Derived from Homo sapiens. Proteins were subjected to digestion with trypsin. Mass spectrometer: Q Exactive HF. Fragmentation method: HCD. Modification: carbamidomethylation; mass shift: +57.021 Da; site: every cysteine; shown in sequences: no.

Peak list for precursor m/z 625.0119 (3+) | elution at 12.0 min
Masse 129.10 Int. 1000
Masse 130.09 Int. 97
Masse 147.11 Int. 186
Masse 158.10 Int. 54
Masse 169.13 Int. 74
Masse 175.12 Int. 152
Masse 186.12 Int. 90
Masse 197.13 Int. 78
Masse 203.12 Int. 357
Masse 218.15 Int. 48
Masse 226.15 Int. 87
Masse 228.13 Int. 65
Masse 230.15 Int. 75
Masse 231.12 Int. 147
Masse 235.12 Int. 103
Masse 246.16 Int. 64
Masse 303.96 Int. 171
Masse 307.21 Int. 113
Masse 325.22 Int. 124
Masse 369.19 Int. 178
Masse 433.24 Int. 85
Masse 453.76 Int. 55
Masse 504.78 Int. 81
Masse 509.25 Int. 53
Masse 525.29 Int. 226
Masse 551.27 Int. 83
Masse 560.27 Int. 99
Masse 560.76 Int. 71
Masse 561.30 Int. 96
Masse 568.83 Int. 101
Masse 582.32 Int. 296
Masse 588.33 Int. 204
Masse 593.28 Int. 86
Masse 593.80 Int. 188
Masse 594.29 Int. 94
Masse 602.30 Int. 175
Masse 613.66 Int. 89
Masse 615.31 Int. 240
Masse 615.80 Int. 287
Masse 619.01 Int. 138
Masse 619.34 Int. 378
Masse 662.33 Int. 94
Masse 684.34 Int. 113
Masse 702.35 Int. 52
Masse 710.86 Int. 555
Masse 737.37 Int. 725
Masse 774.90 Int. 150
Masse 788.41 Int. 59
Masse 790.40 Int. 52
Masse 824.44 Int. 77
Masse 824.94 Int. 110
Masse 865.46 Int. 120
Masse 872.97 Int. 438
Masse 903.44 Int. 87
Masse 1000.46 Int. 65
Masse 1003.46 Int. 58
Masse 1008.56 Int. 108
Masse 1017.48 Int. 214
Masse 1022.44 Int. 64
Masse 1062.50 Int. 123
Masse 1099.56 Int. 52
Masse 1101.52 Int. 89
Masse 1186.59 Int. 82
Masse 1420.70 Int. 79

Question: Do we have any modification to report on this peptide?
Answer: No, none.

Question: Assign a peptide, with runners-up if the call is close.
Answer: KPVKPHSSFKPDNHVR
Est. probability: 0.99
Alternative assignments: none in contention

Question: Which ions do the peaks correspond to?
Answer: 169.13: internal PV-CO, 175.12: y_1+, 197.13: internal PV, 226.15: b_2+, 235.12: internal PH, 307.21: b_3-H2O+, 325.22: b_3+, 369.19: y_6++, 433.24: y_7++, 504.78: b_9++, 525.29: y_4+, 568.83: b_10++, 582.32: y_15+++, 593.80: y_10++, 619.01: p-H2O+++, 619.34: p-NH3+++, 662.33: y_11++, 684.34: internal PHSSFK, 702.35: y_12-NH3++, 710.86: y_12++, 737.37: y_6+, 774.90: y_13++, 824.44: y_14++, 824.94: y_14++ isotope, 865.46: y_7+, 872.97: y_15++, 1008.56: b_9+, 1099.56: y_9+, 1186.59: y_10+, 1420.70: y_12+